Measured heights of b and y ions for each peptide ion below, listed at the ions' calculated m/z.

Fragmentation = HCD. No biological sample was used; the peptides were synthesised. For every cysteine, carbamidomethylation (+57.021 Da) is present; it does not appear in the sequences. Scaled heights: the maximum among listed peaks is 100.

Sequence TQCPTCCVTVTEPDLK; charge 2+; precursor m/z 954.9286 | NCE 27
147.113	2	y1
230.114	31	b2
260.197	7	y2
390.144	32	b3
472.277	35	y4
601.319	8	y5
702.367	21	y6
711.834	1	y12²⁺
748.275	2	b6
760.360	25	y13²⁺
801.435	7	y7
840.375	100	y14²⁺
902.483	17	y8
904.405	1	y15²⁺
1001.551	5	y9
1007.374	4	b8
1108.422	3	b9
1161.582	10	y10
1207.490	4	b10
1321.613	9	y11
1422.660	3	y12
1437.581	3	b12
1519.713	53	y13
1679.744	12	y14

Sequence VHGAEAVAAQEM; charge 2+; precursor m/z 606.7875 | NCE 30
150.058	51	y1
237.135	16	b2
279.101	23	y2
294.156	5	b3
332.674	14	b7²⁺
365.193	8	b4
368.193	41	b8²⁺
403.711	23	b9²⁺
407.159	10	y3
467.741	3	b10²⁺
478.197	3	y4
494.236	14	b5
549.234	4	y5
565.273	57	b6
664.341	93	b7
735.378	100	b8
806.416	55	b9
934.474	29	b10
1063.517	9	b11

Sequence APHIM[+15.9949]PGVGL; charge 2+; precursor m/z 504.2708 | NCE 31
132.102	79	y1
189.123	100	y2
283.641	10	b5²⁺
306.156	15	b3
360.679	78	b7²⁺
410.213	35	b8²⁺
419.240	19	b4
442.266	29	y5
566.276	47	b5
720.350	47	b7
819.418	75	b8
876.440	38	b9

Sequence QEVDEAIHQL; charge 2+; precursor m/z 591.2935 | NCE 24
132.102	3	y1
258.108	51	b2
260.160	20	y2
357.177	19	b3
397.219	93	y3
413.209	4	y7²⁺
461.717	5	b8²⁺
462.743	24	y8²⁺
472.204	3	b4
510.303	43	y4
525.746	22	b9²⁺
527.264	1	y9²⁺
581.341	82	y5
601.246	3	b5
672.284	5	b6
710.383	44	y6
785.368	5	b7
825.410	100	y7
922.427	7	b8
924.479	68	y8
1053.521	7	y9

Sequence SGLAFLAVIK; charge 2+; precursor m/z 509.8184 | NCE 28
145.061	9	b2
147.113	9	y1
258.145	72	b3
260.197	12	y2
329.182	21	b4
345.731	2	y6²⁺
359.265	7	y3
381.250	2	y7²⁺
430.302	15	y4
437.792	9	y8²⁺
476.250	5	b5
543.386	26	y5
589.334	2	b6
660.372	2	b7
690.455	80	y6
759.440	2	b8
761.492	100	y7
874.576	7	y8
931.598	3	y9

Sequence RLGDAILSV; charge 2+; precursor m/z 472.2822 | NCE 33
118.086	20	y1
205.118	59	y2
318.202	2	y3
413.743	2	b8²⁺
442.241	23	b4
513.278	46	b5
626.362	100	b6
739.446	53	b7
826.478	12	b8

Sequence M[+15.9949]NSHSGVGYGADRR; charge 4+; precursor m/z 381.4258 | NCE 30
166.114	31	y2²⁺
175.119	21	y1
259.146	2	y4²⁺
287.656	28	y5²⁺
331.220	17	y2
349.118	5	b3
369.188	17	y6²⁺
392.195	9	y11³⁺
397.699	100	y7²⁺
421.206	5	y12³⁺
446.247	2	y3
447.233	12	y8²⁺
459.220	3	y13³⁺
475.744	42	y9²⁺
519.260	58	y10²⁺
574.306	4	y5
587.789	5	y11²⁺
631.305	1	y12²⁺

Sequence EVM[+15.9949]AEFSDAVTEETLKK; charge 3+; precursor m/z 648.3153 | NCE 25
147.113	5	y1
229.118	10	b2
275.208	2	y2
376.154	4	b3
388.292	1	y3
424.740	8	y7²⁺
474.274	3	y8²⁺
489.340	3	y4
509.793	5	y9²⁺
567.306	5	y10²⁺
576.233	1	b5
610.822	24	y11²⁺
618.382	4	y5
684.356	76	y12²⁺
747.425	6	y6
748.878	55	y13²⁺
784.396	100	y14²⁺
848.472	26	y7
857.914	46	y15²⁺
947.541	7	y8
996.398	1	b9
1018.578	4	y9
1133.605	3	y10
1220.637	4	y11
1367.705	2	y12

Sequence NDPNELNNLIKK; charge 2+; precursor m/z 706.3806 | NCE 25
147.113	2	y1
230.077	4	b2
275.208	3	y2
570.215	2	b5
591.846	100	y10²⁺
649.359	5	y11²⁺
729.462	3	y6
842.546	3	y7
971.588	2	y8
1085.631	2	y9
1137.553	1	b10
1182.684	7	y10

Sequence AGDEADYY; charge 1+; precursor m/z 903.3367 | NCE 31
129.066	11	b2
182.081	9	y1
244.093	100	b3
345.145	58	y2
373.135	77	b4
444.173	36	b5
460.171	4	y3
531.209	5	y4
559.199	46	b6
722.263	9	b7

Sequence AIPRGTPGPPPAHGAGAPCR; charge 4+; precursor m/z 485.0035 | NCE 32
175.119	3	y1
185.128	14	b2
364.179	2	y11³⁺
396.529	7	y12³⁺
413.193	29	y8²⁺
432.202	7	y3
447.888	4	y14³⁺
497.238	14	y10²⁺
503.239	2	y4
545.764	67	y11²⁺
560.261	13	y5
584.962	100	y18³⁺
594.291	23	y12²⁺
596.352	12	b6
622.801	8	y13²⁺
631.298	12	y6
671.328	8	y14²⁺
688.320	47	y7
750.426	23	b8
825.378	14	y8
896.416	7	y9
993.468	19	y10
1090.521	8	y11

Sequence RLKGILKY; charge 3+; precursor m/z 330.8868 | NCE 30
182.081	73	y1
228.158	37	b4²⁺
268.676	4	y4²⁺
270.192	100	b2
284.700	15	b5²⁺
310.176	92	y2
341.242	7	b6²⁺
398.287	74	b3
405.290	19	b7²⁺
423.260	63	y3
455.309	52	b4
568.393	54	b5
593.366	16	y5
681.477	42	b6

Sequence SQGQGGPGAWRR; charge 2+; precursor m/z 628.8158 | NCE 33
175.119	100	y1
216.098	90	b2
273.119	26	b3
371.709	9	y6²⁺
400.220	12	y7²⁺
401.178	8	b4
428.730	18	y8²⁺
492.760	13	y9²⁺
521.271	53	y10²⁺
585.300	22	y11²⁺
742.411	11	y6
856.454	21	y8
1041.534	18	y10
1082.513	40	b11